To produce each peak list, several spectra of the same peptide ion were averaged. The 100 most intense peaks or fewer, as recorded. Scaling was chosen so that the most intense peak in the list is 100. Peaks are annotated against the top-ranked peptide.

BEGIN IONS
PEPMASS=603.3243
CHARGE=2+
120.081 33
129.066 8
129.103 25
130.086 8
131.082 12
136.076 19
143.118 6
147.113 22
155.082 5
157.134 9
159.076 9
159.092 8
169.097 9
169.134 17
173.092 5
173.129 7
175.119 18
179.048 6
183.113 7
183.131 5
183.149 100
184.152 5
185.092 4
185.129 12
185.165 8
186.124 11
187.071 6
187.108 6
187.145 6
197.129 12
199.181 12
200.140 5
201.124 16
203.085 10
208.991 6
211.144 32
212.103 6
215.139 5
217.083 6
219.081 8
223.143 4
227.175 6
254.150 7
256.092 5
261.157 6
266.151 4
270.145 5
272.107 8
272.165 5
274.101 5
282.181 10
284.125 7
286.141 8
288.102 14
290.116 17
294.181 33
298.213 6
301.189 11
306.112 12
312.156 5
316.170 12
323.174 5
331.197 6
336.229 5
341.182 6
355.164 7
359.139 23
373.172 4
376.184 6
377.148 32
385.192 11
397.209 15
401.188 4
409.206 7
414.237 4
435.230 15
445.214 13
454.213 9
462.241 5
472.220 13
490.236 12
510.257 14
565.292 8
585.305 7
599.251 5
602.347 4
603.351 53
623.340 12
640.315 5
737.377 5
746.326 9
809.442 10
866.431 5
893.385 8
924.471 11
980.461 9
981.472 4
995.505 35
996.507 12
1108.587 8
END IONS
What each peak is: 147.113 = y1 +K; 294.181 = y2 +F; 409.206 = y3 +D; 510.257 = y4 +T; 623.340 = y5 +L; 809.442 = y7 +SV; 924.471 = y8 +D; 995.505 = y9 +A; 1108.587 = y10 +I; 211.144 = b2 +PI; 282.181 = b3 +A; 397.209 = b4 +D; 129.103 = y1-H2O; 130.086 = y1-NH3; 183.149 = a2; 256.092 = internal-ADS-H2O; 274.101 = internal-ADS; 373.172 = internal-ADSV; 120.081 = immonium F; 184.152 = a2 iso1; 996.507 = y9 iso1
Peptide call: PIADSVLTDFK [99%]
Modifications: none | Molecular formula: C55H88N12O18 | Calculated monoisotopic mass: 1204.6340 Da | Share of listed intensity explained: 36% | Bond coverage: 9 of 10 | Order not shown by the fragments: S5-V6

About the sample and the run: Source species: Escherichia coli. The method of fragmentation was HCD.